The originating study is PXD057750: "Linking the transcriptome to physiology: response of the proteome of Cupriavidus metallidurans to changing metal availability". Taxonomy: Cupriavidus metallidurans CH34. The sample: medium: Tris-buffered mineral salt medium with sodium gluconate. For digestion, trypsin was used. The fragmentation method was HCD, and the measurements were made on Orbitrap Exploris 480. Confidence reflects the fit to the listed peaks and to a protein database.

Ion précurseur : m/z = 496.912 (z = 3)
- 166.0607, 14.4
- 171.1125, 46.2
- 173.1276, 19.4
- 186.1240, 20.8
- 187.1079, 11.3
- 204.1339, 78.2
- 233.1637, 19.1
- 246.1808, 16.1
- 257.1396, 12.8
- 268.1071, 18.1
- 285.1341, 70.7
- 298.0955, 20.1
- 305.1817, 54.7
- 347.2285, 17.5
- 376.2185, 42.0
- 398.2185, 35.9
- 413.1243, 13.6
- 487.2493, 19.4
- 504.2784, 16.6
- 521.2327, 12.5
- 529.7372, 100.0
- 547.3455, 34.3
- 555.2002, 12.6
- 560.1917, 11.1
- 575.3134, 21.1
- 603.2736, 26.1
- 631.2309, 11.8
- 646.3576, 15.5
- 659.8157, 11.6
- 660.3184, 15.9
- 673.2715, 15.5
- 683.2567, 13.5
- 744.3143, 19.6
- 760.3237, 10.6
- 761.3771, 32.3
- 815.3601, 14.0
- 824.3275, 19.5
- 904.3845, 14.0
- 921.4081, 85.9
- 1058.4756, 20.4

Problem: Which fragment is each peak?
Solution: 204.1339 -> y2 +GK, 305.1817 -> y3 +T, 376.2185 -> y4 +A, 504.2784 -> y5 +Q, 575.3134 -> y6 +A, 646.3576 -> y7 +A, 761.3771 -> y8 +D, 921.4081 -> y9 +C(+57.02), 1058.4756 -> y10 +H, 529.7372 -> y10++, 603.2736 -> y11++ +F, 659.8157 -> y12++ +I, 171.1125 -> b2 +GI, 186.1240 -> y2-H2O, 187.1079 -> y2-NH3, 487.2493 -> y5-NH3, 904.3845 -> y9-NH3, 257.1396 -> int(FH-CO), 285.1341 -> int(FH), 298.0955 -> int(HC(+57.02)), 398.2185 -> int(IFH), 413.1243 -> int(HC(+57.02)D), 560.1917 -> int(FHC(+57.02)D), 660.3184 -> y12++ M+1

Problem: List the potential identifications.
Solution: GIIFHC(+57.02)DAAQATGK (99%)

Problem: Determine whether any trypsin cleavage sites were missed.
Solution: None were missed.

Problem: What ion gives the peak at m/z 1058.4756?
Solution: It is y10 at m/z 1058.4756: the last 10 residues (HCDAAQATGK), charge 1+.

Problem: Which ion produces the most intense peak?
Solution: At m/z 529.7372 the ion is y10++, which denotes the last 10 residues (HCDAAQATGK), charge 2+.